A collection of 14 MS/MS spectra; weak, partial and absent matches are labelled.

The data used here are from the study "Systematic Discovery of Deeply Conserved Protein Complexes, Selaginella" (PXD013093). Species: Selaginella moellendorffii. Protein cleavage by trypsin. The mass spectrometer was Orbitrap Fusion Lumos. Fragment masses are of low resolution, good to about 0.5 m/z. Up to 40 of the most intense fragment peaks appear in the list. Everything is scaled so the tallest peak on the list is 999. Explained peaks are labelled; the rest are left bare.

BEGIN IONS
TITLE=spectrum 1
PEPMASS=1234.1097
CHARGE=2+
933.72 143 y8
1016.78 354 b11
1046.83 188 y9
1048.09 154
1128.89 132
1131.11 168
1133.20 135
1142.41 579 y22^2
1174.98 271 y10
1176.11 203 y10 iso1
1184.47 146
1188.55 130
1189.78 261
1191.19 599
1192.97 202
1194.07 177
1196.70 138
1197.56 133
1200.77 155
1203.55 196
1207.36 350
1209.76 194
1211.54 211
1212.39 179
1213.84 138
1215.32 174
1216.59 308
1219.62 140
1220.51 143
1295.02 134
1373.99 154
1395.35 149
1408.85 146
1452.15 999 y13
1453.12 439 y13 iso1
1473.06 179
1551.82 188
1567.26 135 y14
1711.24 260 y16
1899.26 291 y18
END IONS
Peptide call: SPPSSITSGSDGGYQLSLFEGKPR
Assignment confidence: 90%
Modifications: none
Calculated monoisotopic mass: 2466.2027 Da
Explained intensity: 41%
Bonds covered: 8 of 23
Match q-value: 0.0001
Neutral mass: 2466.205 Da
Order not fixed by the main ion series: S1-P2, P3-I6, T7-S8, G9-S10, G12-Y14, S17-R24

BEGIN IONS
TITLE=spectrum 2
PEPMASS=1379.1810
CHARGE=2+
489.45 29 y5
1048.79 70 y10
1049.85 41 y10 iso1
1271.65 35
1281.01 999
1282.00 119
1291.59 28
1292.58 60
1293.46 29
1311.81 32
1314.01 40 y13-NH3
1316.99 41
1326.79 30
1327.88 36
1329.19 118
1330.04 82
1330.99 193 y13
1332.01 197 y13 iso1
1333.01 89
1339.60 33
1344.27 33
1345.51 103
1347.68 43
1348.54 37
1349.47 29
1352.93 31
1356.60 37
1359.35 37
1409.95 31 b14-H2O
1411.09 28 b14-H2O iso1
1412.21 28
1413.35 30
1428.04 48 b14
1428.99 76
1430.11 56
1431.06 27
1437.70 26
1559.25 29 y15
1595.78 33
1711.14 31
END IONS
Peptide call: TPPPTGPAGFFEEVPANPSFIDGVASR
Assignment confidence: 60%
Neutral mass: 2756.347 Da

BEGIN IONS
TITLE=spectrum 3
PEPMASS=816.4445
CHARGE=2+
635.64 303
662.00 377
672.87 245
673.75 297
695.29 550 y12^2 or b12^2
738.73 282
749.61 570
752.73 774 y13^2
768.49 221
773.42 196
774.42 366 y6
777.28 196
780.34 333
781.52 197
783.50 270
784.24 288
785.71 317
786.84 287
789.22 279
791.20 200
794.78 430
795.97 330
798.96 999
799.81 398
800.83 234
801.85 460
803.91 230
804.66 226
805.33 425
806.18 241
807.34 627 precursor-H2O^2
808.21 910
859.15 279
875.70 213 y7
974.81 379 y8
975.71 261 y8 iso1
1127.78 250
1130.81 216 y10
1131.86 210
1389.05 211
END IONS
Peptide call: KDEEGVVTNLFRPK
Assignment confidence: 90%
Modifications: none
Calculated monoisotopic mass: 1630.8679 Da
Explained intensity: 24%
Bonds covered: 5 of 13
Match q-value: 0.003
Protein's organism: Selaginella moellendorffii
Neutral mass: 1630.874 Da
Order not fixed by the main ion series: D2-E4, G5-V6, N9-K14

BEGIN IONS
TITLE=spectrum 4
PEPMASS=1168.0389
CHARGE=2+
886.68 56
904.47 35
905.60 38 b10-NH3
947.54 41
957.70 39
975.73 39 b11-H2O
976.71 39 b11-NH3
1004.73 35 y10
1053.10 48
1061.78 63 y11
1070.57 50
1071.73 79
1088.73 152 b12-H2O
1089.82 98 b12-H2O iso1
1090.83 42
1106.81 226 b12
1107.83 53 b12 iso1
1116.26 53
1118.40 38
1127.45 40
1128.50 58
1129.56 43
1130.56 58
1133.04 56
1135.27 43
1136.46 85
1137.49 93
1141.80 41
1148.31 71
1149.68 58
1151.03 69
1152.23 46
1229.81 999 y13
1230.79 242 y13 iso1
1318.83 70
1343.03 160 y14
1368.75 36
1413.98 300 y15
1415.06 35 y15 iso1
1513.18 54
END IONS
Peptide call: GGSTGYDNAVALPAGGAGDEEELGK
Assignment confidence: 90%
Modifications: none
Calculated monoisotopic mass: 2334.0612 Da
Explained intensity: 64%
Bonds covered: 5 of 24
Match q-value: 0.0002
Neutral mass: 2334.063 Da
Order not fixed by the main ion series: G1-V10, P13-A14, G16-K25

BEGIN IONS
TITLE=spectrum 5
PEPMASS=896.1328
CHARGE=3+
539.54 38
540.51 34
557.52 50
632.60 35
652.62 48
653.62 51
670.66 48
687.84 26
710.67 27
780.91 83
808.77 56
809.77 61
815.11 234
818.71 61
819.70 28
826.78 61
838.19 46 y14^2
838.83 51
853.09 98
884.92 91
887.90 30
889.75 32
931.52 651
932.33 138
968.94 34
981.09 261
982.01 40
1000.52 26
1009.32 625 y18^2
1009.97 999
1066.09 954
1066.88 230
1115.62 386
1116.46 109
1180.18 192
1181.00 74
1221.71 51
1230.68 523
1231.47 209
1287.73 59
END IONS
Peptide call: INTEVLGVSVDSVFSHLAWVQTER
Assignment confidence: 90%
Modifications: none
Calculated monoisotopic mass: 2685.3762 Da
Explained intensity: 10%
Bonds covered: 2 of 23
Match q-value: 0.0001
Neutral mass: 2685.377 Da
Order not fixed by the main ion series: I1-L6, G7-V10, D11-R24

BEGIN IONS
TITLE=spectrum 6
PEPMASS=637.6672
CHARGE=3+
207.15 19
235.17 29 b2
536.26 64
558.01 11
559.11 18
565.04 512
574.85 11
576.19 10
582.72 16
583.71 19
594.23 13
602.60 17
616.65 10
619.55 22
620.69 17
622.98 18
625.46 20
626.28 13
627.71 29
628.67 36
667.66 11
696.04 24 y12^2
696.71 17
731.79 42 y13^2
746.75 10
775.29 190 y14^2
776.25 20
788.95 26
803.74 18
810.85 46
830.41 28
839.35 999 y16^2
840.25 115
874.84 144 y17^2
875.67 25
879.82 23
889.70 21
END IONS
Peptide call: YAGASAWTVTEVVDSVKK
Assignment confidence: 90%
Modifications: none
Calculated monoisotopic mass: 1909.9785 Da
Explained intensity: 54%
Bonds covered: 5 of 17
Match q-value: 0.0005
Neutral mass: 1909.980 Da
Order not fixed by the main ion series: G3-A4, W7-K18

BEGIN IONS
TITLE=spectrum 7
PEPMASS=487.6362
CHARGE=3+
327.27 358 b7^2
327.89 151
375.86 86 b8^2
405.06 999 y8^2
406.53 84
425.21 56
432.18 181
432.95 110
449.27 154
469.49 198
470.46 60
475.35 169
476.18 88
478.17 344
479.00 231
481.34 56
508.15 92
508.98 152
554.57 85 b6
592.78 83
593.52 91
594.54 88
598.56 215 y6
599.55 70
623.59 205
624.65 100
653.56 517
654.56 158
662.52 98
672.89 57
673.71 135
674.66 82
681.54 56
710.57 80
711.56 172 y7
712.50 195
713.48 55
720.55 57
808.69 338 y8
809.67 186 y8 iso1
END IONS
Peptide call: RPGSVGVPLPGVVVK
Assignment confidence: 90%
Modifications: none
Calculated monoisotopic mass: 1459.8875 Da
Explained intensity: 36%
Bonds covered: 4 of 14
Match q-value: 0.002
Protein's organism: Selaginella moellendorffii
Neutral mass: 1459.887 Da
Order not fixed by the main ion series: R1-G6, P10-K15

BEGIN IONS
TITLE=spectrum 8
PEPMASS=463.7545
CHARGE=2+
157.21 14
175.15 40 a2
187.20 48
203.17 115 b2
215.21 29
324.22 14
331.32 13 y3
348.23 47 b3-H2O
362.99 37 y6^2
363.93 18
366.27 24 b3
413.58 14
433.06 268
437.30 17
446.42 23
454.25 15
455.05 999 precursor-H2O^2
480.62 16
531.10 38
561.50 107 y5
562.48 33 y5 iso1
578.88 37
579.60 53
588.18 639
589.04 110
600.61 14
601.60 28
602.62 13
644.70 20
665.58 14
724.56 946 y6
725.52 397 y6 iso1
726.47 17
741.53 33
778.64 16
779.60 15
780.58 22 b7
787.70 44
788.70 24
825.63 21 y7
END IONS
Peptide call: TTYVMAIK
Assignment confidence: 99%
Modifications: none
Calculated monoisotopic mass: 925.4943 Da
Explained intensity: 64%
Bonds covered: 5 of 7
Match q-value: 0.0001
Protein's organism: Selaginella moellendorffii
Neutral mass: 925.494 Da
Order not fixed by the main ion series: V4-M5, A6-I7

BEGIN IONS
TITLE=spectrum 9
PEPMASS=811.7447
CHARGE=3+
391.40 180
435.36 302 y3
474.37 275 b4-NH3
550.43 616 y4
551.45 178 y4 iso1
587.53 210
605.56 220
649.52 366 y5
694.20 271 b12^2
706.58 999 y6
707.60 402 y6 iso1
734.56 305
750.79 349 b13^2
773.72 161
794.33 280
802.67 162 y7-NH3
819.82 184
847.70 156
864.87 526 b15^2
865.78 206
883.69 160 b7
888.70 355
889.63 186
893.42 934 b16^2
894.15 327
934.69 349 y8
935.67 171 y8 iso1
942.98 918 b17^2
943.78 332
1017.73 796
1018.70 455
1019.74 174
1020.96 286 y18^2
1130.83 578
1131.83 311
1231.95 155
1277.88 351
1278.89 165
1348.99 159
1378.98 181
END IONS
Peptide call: VFFPYTQAATM(+15.99)LLDLGVDPYR
Assignment confidence: 90%
Modifications: oxidation on M11
Calculated monoisotopic mass: 2432.2086 Da
Explained intensity: 53%
Bonds covered: 8 of 20
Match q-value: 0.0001
Protein's organism: Selaginella moellendorffii
Neutral mass: 2432.212 Da
Order not fixed by the main ion series: V1-F3, P4-Q7, A8-L12, D14-L15, P19-R21

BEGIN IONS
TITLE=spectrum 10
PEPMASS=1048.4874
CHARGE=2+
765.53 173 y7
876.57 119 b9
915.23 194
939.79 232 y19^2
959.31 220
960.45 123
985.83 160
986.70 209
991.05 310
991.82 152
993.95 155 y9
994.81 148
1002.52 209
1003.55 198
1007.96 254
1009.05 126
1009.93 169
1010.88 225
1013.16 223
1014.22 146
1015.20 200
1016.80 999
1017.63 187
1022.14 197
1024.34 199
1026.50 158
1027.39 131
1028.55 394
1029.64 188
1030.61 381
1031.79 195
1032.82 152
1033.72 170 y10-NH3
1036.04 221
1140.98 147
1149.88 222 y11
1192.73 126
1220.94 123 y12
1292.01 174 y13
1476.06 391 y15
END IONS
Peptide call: SMLSSDPSAAVGEVGLDM(+15.99)GTR
Assignment confidence: 90%
Modifications: oxidation on M18
Calculated monoisotopic mass: 2094.9562 Da
Explained intensity: 20%
Bonds covered: 7 of 20
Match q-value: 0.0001
Neutral mass: 2094.960 Da
Order not fixed by the main ion series: S1-M2, L3-D6, P7-S8, V11-G12, E13-V14, G15-R21

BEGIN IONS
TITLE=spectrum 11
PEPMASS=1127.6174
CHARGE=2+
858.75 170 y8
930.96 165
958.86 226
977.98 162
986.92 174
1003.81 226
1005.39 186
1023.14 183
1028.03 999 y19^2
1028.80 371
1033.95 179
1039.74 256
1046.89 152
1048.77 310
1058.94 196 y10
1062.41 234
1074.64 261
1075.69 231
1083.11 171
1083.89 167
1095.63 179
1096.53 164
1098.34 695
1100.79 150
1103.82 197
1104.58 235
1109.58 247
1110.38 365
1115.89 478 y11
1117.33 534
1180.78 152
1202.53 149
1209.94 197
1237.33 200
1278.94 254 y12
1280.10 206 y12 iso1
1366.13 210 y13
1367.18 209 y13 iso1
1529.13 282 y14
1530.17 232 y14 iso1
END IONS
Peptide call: VTPESVIYSYGTVLLDLLSGK
Assignment confidence: 90%
Modifications: none
Calculated monoisotopic mass: 2253.2144 Da
Explained intensity: 31%
Bonds covered: 7 of 20
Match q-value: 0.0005
Protein's organism: Selaginella moellendorffii
Neutral mass: 2253.220 Da
Order not fixed by the main ion series: V1-T2, P3-I7, T12-V13, L14-K21

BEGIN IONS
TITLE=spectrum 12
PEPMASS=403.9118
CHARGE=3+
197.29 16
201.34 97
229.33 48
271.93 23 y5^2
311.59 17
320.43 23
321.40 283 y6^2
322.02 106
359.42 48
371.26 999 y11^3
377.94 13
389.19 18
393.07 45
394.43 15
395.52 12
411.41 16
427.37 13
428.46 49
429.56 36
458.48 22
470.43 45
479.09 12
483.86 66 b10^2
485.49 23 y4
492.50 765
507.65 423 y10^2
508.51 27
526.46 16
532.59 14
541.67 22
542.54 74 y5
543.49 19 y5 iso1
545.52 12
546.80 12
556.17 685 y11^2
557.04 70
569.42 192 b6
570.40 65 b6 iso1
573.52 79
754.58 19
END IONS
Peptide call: VPGVTDVGLKPK
Assignment confidence: 99%
Modifications: none
Calculated monoisotopic mass: 1208.7129 Da
Explained intensity: 63%
Bonds covered: 6 of 11
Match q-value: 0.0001
Neutral mass: 1208.714 Da
Order not fixed by the main ion series: G3-D6, L9-K10, P11-K12

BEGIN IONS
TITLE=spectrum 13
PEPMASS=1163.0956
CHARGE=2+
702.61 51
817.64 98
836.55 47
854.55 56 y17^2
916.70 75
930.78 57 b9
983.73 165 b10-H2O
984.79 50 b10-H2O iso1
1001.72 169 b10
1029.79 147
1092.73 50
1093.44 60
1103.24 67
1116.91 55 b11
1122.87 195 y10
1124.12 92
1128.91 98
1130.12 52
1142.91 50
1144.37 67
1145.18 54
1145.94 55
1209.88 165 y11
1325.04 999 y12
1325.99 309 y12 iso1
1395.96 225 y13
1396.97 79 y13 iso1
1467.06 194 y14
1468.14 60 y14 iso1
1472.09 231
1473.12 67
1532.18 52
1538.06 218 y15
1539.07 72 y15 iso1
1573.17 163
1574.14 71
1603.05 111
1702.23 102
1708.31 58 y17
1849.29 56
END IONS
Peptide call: LFDELGIAAADSPVDAFTFLGR
Assignment confidence: 90%
Modifications: none
Calculated monoisotopic mass: 2324.1689 Da
Explained intensity: 62%
Bonds covered: 7 of 21
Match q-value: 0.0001
Neutral mass: 2324.177 Da
Order not fixed by the main ion series: L1-L5, G6-I7, P13-R22

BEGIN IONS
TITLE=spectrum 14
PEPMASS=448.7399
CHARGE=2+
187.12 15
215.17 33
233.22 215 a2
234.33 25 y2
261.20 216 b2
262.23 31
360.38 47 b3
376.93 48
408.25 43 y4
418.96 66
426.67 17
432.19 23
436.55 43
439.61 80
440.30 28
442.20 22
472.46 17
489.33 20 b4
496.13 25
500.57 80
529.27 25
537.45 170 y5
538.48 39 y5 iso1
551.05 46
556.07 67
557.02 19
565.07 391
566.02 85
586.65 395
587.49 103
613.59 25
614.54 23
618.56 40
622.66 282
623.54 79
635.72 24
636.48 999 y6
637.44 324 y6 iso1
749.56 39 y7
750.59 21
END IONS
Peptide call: FLVESSSK
Assignment confidence: 99%
Modifications: none
Calculated monoisotopic mass: 895.4651 Da
Explained intensity: 50%
Bonds covered: 5 of 7
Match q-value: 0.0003
Neutral mass: 895.465 Da
Order not fixed by the main ion series: S7-K8